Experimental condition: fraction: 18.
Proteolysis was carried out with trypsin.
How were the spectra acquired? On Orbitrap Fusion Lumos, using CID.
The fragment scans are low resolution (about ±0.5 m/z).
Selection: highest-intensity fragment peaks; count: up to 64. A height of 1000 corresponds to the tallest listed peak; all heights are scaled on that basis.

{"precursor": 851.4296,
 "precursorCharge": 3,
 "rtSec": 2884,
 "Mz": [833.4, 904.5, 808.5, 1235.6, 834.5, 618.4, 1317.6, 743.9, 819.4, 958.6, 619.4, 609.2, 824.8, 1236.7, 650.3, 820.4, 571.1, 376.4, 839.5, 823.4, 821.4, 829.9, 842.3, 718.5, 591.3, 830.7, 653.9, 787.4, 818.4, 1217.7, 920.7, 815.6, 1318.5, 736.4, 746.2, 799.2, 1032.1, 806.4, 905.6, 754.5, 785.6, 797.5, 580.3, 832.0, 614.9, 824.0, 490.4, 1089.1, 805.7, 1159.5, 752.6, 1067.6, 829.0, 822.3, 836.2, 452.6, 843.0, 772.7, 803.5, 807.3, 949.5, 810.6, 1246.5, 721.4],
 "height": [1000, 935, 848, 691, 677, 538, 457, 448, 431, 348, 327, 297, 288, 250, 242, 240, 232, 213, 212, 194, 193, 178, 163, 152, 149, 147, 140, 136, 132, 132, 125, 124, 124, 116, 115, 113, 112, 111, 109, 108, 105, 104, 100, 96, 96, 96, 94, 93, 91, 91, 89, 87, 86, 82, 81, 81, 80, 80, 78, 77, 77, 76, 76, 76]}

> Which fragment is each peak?
376.4,y1
490.4,y2
619.4,y3
718.5,y4
819.4,y5
1067.6,y7
1235.6,y9
618.4,y9 2+
653.9,y10 2+
824.8,y14 2+
833.4,b6
904.5,b7
1159.5,b10
580.3,b10 2+
1246.5,b11
1317.6,b12
1032.1,b19 2+
1089.1,b20 2+
1217.7,y9-H2O
614.9,b11-H2O 2+
650.3,b12-H2O 2+
958.6,b18-H2O 2+
820.4,y5 isotope
834.5,b6 isotope
905.6,b7 isotope
1236.7,y9 isotope
1318.5,b12 isotope

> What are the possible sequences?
{"(+229.16)-STC(+57.02)PSAAPSASAPAM(+15.99)TTVENK(+229.16)": 0.99}